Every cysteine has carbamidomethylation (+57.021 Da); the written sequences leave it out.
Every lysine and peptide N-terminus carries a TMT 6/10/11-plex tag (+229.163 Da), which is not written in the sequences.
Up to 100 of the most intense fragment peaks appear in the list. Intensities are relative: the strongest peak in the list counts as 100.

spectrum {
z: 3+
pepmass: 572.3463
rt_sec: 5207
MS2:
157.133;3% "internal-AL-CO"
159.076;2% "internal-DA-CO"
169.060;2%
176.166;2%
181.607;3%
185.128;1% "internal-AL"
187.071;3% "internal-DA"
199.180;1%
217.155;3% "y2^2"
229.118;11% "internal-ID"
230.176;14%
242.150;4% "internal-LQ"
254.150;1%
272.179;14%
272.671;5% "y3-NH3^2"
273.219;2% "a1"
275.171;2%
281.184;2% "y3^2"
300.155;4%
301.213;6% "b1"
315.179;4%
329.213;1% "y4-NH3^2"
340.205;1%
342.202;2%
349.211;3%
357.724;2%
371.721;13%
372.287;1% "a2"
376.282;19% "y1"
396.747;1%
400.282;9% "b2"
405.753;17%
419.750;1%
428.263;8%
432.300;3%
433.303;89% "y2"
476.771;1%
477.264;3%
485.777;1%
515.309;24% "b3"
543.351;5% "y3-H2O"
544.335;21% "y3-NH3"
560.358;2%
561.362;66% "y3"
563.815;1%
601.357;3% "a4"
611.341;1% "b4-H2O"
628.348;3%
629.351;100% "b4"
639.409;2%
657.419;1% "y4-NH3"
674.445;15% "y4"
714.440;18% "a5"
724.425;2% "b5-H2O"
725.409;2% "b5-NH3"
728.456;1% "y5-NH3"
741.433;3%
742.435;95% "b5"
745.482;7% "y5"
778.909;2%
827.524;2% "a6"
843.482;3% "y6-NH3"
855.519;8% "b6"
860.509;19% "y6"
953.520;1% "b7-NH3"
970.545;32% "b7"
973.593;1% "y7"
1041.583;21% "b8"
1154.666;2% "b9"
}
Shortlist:
1) AVDNLIDALQGK, 99%
Modified residues: only the fixed ones
Formula: C70[13C]8H133N17[15N]2O23
Share of listed intensity explained: 84%
Backbone bonds with an ion: 11 of 11
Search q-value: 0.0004
Source protein: Glyoxylate/hydroxypyruvate reductase B (tkrA, P58220)
Observed mass: 1714.017 Da
Peptide ends: one end was not made by the enzyme
Stretches of unproven order: none

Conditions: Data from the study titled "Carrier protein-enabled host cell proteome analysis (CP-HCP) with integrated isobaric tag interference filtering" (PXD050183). Species sampled: Escherichia coli. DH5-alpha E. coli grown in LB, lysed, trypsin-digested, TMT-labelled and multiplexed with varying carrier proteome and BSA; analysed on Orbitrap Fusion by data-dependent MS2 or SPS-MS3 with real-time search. Experimental condition: strain: DH5-alpha; material: cell lysate digest; medium: LB broth. Proteins were subjected to digestion with trypsin. Instrument: Orbitrap Fusion (fragmentation by HCD).